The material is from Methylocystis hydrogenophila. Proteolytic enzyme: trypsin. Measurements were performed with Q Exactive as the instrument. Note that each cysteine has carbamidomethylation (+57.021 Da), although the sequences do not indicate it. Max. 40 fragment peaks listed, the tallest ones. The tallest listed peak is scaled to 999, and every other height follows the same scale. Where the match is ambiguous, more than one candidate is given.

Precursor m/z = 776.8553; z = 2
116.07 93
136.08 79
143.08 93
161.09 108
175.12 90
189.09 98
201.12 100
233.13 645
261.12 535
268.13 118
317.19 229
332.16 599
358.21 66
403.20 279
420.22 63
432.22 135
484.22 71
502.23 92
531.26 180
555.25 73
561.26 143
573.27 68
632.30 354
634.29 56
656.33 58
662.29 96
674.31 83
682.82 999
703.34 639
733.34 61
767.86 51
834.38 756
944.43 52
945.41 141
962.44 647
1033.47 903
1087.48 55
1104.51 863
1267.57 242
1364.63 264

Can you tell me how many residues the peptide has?
It has 15 residues.

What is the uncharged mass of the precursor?
Evaluating 2 × (m/z − 1.00728) gives 1551.696 Da.

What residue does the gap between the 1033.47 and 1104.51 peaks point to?
Delta = 71.04; match: alanine (A) (residue mass 71.04).

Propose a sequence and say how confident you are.
STPYAAQMAAEDAAR (high, 99%)

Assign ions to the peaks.
y1 = 175.12 | y3 = 317.19 | y4 = 432.22 | y5 = 561.26 | y6 = 632.30 | y7 = 703.34 | y8 = 834.38 | y9 = 962.44 | y10 = 1033.47 | y11 = 1104.51 | y12 = 1267.57 | y12(2+) = 634.29 | y13 = 1364.63 | y13(2+) = 682.82 | y14(2+) = 733.34 | b2 = 189.09 | y9-18 = 944.43 | y9-17 = 945.41 | y11-17 = 1087.48 | y13-17(2+) = 674.31 | b3-18 = 268.13 | b5-18 = 502.23 | b6-18 = 573.27 | a2 = 161.09 | precursor-18(2+) = 767.86 | internal AA = 143.08 | internal PY-28 = 233.13 | internal PY = 261.12 | internal PYA = 332.16 | internal PYAA = 403.20 | internal PYAAQ = 531.26 | Y immonium = 136.08

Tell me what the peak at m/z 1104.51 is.
What appears at m/z 1104.51 is y11, namely the last 11 residues (AAQMAAEDAAR), charge 1+.

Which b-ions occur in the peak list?
b2.

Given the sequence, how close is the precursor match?
Since the calculated m/z is 776.8567, the error works out to -1.7 ppm.